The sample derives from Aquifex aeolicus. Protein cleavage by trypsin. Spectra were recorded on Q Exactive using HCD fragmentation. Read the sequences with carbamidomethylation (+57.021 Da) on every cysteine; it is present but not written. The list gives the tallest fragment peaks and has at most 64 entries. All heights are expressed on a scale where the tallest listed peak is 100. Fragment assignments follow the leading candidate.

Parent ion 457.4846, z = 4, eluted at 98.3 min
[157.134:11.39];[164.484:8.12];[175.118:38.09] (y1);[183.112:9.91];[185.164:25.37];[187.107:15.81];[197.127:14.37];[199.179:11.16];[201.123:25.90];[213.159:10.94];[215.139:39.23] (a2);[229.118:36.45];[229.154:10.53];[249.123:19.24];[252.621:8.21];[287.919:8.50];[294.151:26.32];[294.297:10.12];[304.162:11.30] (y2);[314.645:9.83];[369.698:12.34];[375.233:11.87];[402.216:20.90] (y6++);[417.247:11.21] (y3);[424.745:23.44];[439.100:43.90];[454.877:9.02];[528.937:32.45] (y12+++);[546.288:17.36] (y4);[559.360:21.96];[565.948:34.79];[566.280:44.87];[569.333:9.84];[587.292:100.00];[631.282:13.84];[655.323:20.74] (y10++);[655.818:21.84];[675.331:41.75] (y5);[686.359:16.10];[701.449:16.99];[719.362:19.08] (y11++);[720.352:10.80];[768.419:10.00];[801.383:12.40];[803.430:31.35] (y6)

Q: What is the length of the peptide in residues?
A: 14 residues in total.

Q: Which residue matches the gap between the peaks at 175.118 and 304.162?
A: The step is 129.044; glutamate (E) has residue mass 129.043 and matches it.

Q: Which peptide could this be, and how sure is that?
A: IEFKEDYVKEELER, 99%

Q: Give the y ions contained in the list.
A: y1, y2, y3, y4, y5, y6, y10, y11 and y12.

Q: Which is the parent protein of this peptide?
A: Trigger factor (tig, O67358), residues 164 to 177.

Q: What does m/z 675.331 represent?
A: It is y5 at m/z 675.331: the last 5 residues (EELER), charge 1+.